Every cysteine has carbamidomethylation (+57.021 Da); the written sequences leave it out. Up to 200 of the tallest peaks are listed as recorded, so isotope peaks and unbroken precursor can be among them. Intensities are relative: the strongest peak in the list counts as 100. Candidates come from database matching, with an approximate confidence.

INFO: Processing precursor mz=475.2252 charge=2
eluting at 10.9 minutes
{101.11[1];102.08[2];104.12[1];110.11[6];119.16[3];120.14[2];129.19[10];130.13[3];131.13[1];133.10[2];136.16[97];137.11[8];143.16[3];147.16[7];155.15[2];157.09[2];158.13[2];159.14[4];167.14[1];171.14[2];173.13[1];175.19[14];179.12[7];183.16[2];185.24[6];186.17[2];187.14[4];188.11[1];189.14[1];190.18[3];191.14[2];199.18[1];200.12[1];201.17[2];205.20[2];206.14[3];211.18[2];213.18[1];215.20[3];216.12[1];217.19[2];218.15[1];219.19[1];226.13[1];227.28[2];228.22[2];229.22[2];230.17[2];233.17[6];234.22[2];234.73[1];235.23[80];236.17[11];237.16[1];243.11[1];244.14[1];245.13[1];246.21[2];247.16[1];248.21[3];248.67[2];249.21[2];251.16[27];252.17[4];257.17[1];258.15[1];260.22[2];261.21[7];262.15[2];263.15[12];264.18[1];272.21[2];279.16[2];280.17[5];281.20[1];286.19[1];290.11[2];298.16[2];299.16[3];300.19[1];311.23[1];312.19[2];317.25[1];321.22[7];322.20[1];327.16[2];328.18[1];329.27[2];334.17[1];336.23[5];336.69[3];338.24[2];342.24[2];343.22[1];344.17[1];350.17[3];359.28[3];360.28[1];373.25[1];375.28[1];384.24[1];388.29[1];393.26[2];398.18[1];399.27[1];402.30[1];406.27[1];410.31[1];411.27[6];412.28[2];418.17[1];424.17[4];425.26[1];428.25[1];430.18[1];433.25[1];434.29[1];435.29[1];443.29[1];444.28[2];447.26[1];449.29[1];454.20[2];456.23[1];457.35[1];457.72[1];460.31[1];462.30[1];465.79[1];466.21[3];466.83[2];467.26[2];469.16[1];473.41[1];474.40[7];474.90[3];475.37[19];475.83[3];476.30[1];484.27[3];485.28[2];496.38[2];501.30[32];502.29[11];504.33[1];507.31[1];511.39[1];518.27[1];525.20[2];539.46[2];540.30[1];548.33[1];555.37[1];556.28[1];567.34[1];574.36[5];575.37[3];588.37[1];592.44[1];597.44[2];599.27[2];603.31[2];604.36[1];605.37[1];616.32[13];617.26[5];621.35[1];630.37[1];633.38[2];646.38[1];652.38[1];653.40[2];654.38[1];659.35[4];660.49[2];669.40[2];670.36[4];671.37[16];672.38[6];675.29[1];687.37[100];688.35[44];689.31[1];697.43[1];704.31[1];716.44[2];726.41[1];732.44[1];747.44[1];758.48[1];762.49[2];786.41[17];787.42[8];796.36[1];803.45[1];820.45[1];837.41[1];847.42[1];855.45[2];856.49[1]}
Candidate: YVADYYR - firm, 99%
Modified residues: none | Molecular formula: C45H60N10O13 | Precursor error: +1.8 ppm | Species: Nitrosopumilus maritimus | Observed mass: 948.436 Da | Order not shown by the fragments: none
Marked peaks: 687.37 y_5, 235.23 a_2, 688.35 y_5 13C, 501.30 y_3, 786.41 y_6, 175.19 y_1, 616.32 y_4, 263.15 b_2, 502.29 y_3 13C, 787.42 y_6 13C, 321.22 y_2-NH3, 617.26 y_4 13C, 670.36 y_5-NH3, 484.27 y_3-NH3, 599.27 y_4-NH3, 338.24 y_2

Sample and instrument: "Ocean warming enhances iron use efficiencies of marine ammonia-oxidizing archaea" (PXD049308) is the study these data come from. Taxon: Nitrosopumilus maritimus SCM1. Experimental condition: strain: SCM1; material: whole cells; medium: trace metal clean medium with 1 mM ammonia. The enzyme used for digestion was trypsin. Acquired on Orbitrap Fusion. Fragment tolerance: 0.5 m/z.